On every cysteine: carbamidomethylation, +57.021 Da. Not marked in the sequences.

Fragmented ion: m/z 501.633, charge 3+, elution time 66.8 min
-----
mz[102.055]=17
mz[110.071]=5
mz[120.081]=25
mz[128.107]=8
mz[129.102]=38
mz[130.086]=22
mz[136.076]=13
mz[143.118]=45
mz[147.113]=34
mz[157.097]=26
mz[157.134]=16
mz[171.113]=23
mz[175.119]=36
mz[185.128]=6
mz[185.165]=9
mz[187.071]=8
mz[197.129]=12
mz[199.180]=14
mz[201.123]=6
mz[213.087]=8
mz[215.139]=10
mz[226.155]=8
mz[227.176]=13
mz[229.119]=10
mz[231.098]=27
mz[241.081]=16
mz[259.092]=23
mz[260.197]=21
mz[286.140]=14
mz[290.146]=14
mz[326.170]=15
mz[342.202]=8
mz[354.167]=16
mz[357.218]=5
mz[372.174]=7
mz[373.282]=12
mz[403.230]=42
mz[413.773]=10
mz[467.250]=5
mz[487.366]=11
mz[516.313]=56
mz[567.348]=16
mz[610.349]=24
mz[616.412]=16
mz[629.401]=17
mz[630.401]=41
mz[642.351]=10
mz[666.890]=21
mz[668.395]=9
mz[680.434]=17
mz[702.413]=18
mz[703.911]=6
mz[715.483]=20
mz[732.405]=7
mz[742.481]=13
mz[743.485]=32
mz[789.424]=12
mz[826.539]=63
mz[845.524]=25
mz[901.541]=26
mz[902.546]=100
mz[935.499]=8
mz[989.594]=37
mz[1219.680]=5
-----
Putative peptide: VALTEYPKLDIIK (prob. 0.99)
Elemental formula: C71H119N15O20 | Theoretical neutral mass: 1501.8756 Da | Cleavages seen: 8 of 12 | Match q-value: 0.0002 | Neutral mass: 1501.877 Da
Ions assigned:
y1 +K	147.113
y2 +I	260.197
y3 +I	373.282
y7	826.539
y7^2	413.773
y8 +Y	989.594
y10 +TE	1219.680
y10^2	610.349
y11^2 +L	666.890
y12^2 +A	702.413
b2 +VA	171.113
y1-H2O	129.102
y1-NH3	130.086
a2	143.118
internal LDI	342.202
internal PKLDI	567.348
internal PKLDII	680.434
Imm-E	102.055
Imm-Y	136.076
Probable second peptide in the scan: EELLLLDR, 2+, precursor 500.78. Ions: y1 175.119, b2 259.092, y2 290.146, b3 372.174, y3 403.230, y4 516.313, y5 629.401, y6 742.481

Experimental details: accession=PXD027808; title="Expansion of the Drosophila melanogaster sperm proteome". The biological source of the sample is Drosophila melanogaster. Experimental condition: strain: w1118; material: sperm from seminal vesicles; time: 7 days old; medium: cornmeal medium. Protein cleavage by trypsin. Instrument used: Q Exactive.